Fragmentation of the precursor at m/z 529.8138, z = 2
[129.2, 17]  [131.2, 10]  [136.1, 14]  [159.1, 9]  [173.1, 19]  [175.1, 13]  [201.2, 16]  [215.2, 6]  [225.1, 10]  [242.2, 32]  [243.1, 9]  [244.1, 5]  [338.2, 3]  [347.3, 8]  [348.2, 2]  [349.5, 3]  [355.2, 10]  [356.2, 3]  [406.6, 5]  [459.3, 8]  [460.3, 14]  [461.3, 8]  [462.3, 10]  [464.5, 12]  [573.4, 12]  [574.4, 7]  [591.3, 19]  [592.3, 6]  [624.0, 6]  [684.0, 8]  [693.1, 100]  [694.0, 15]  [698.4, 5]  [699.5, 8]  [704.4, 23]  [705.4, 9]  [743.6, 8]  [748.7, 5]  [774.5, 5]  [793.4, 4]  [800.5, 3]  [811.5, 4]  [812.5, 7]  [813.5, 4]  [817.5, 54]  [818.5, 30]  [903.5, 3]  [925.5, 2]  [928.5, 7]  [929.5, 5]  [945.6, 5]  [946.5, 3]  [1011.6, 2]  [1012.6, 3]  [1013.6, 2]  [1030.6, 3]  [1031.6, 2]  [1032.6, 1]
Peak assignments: y1+ = 175.1, b2-NH3+ = 225.1, b2+ = 242.2, b3-NH3+ = 338.2, b3+ = 355.2, b3+ isotope = 356.2, y4+ = 462.3, y8-H2O++ = 464.5, y5-H2O+ = 573.4, y5+ = 591.3, y5+ isotope = 592.3, y6+ = 704.4, y6+ isotope = 705.4, y7-NH3+ = 800.5, y7+ = 817.5, y7+ isotope = 818.5, y8-NH3+ = 928.5, y8-NH3+ isotope = 929.5, y8+ = 945.6, y8+ isotope = 946.5
Match: IQLIESISR (0.99)
PTMs: none
Precursor mass error: -0.1 ppm
Share of listed intensity explained: 43%
Cleavages seen: 6 of 8
Precursor neutral mass: 1057.613 Da

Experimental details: The sample was taken from Mus musculus. Conditions of this sample: strain: TX1072 female embryonic stem cell line or derived clone; material: embryonic stem cell nuclear extract; extract: anti-FLAG immunoprecipitation, on-bead digest. Digestion of the proteins employed trypsin. Instrument: Orbitrap Fusion, HCD. Fragment m/z values are accurate only to about 0.5.